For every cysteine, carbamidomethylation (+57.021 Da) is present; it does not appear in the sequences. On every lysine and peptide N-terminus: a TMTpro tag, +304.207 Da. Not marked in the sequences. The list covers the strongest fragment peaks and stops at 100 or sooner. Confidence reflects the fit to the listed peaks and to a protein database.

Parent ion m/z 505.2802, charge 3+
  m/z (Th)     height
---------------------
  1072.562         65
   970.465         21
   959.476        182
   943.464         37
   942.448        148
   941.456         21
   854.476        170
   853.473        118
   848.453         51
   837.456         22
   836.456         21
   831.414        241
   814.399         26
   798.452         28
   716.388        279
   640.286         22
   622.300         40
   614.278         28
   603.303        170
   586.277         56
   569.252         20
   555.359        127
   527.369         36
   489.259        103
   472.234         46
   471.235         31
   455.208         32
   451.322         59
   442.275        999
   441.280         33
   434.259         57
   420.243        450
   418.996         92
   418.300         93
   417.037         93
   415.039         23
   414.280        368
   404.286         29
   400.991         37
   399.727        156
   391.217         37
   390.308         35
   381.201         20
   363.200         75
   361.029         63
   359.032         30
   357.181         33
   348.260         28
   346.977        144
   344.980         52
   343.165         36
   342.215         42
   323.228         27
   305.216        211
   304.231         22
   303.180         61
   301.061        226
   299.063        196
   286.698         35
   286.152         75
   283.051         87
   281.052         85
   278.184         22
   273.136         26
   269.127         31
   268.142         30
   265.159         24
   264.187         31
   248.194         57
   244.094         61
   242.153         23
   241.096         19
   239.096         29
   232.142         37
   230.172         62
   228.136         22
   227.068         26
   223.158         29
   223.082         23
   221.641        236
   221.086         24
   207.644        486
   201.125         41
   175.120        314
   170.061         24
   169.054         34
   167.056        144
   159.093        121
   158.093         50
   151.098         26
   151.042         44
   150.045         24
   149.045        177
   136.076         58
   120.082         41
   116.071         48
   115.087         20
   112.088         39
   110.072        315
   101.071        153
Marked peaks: [(175.120, "y1+"), (303.180, "y2+"), (489.259, "y3+"), (603.303, "y4+"), (716.388, "y5+"), (831.414, "y6+"), (959.476, "y7+"), (1072.562, "y8+"), (442.275, "b1+"), (221.641, "b1++"), (555.359, "b2+"), (278.184, "b2++"), (342.215, "b3++"), (798.452, "b4+"), (399.727, "b4++"), (158.093, "y1-NH3+"), (286.152, "y2-NH3+"), (472.234, "y3-NH3+"), (586.277, "y4-NH3+"), (941.456, "y7-H2O+"), (942.448, "y7-NH3+"), (471.235, "y7-H2O++"), (391.217, "b4-NH3++"), (414.280, "a1+"), (527.369, "a2+"), (228.136, "internal LN"), (242.153, "internal IQ"), (244.094, "internal QD"), (343.165, "internal DLN"), (357.181, "internal IQD"), (101.071, "imm Q"), (110.072, "imm H"), (112.088, "imm R-NH3"), (159.093, "imm W"), (305.216, "cleaved tag")]
Best hit: HIQDLNWQR
Match probability: 0.99
Formula: C61[13C]7H105N19[15N]2O18
Calculated mass: 1512.8122 Da
Precursor error: +4.3 ppm
Explained intensity: 53%
Cleavages seen: 8 of 8
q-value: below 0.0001
Source protein: Pre-mRNA-splicing factor SPF27 (Bcas2, Q9D287)
Residues: 159-167
Precursor neutral mass: 1512.819 Da
Residues the ladder does not order: none

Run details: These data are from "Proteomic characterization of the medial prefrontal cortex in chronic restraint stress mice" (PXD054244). The sample is from Mus musculus. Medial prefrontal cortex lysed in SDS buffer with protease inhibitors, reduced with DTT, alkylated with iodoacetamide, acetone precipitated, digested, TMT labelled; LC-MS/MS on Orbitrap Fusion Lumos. Sample conditions: material: medial prefrontal cortex. Peptides were generated by digestion with trypsin. Instrument: Orbitrap Fusion Lumos.